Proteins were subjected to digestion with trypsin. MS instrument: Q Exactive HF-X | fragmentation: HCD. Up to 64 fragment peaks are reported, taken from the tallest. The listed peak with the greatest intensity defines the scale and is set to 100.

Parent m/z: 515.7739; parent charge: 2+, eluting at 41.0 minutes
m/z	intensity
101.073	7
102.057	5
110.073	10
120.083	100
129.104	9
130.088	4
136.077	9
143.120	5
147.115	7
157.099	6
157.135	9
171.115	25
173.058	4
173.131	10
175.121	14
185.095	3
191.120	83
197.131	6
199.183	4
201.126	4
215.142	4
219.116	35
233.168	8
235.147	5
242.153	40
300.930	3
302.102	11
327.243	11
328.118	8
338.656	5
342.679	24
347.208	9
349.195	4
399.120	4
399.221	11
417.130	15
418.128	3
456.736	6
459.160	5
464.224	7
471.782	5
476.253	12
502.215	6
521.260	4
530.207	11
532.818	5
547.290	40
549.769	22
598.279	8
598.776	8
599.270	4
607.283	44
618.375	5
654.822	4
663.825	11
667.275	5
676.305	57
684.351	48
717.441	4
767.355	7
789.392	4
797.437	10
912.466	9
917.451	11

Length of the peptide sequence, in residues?
Peptide length = 10 residues.

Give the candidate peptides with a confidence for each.
* LGAIPDDMAK (confident, 99%)

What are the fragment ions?
mz,ion
147.115,y(1)
349.195,y(3)
464.224,y(4)
676.305,y(6)
338.656,y(6)(2+)
789.392,y(7)
917.451,y(9)
171.115,b(2)
242.153,b(3)
129.104,y(1)-H2O
130.088,y(1)-NH3
201.126,y(2)-NH3
143.120,a(2)

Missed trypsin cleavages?
The peptide contains none.

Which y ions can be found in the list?
y1, y3, y4, y6, y7 and y9.